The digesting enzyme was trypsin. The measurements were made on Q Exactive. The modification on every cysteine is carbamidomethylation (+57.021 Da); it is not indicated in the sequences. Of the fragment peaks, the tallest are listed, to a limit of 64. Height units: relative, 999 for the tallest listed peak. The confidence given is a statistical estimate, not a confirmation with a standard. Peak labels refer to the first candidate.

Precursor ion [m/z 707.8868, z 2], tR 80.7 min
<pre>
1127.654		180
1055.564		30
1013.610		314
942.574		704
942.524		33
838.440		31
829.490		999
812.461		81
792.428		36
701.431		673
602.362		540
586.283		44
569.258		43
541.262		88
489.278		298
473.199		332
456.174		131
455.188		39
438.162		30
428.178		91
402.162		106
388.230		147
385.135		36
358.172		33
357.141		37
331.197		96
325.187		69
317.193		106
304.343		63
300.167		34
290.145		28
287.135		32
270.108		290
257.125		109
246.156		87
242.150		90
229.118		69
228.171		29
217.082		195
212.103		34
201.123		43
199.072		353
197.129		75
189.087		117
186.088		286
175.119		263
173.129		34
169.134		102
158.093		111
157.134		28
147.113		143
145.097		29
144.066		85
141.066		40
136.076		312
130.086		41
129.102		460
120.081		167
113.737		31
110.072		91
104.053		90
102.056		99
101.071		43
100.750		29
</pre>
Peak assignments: y1 +R 175.119; y2 +A 246.156; y3 +A 317.193; y4 +A 388.230; y5 +T 489.278; y6 +L 602.362; y7 +V 701.431; y8 +Q 829.490; y9 +L 942.574; y10 +A 1013.610; y11 +N 1127.654; b2 +DT 217.082; b4 +AN 402.162; b5 +A 473.199; b6 +L 586.283; y1-NH3 158.093; y3-NH3 300.167; y8-NH3 812.461; b2-H2O 199.072; b3-H2O 270.108; b4-NH3 385.135; b5-H2O 455.188; b5-NH3 456.174; b6-NH3 569.258; a2 189.087; internal AN 186.088; internal LQ 242.150; internal ANA 257.125; internal TAN 287.135; internal TANA 358.172; imm. Q 101.071
Candidates: {"DTANALQVLTAAAR": "99%"}
Precursor error: +1.0 ppm
Backbone bonds with an ion: 12 of 13
Neutral mass: 1413.759 Da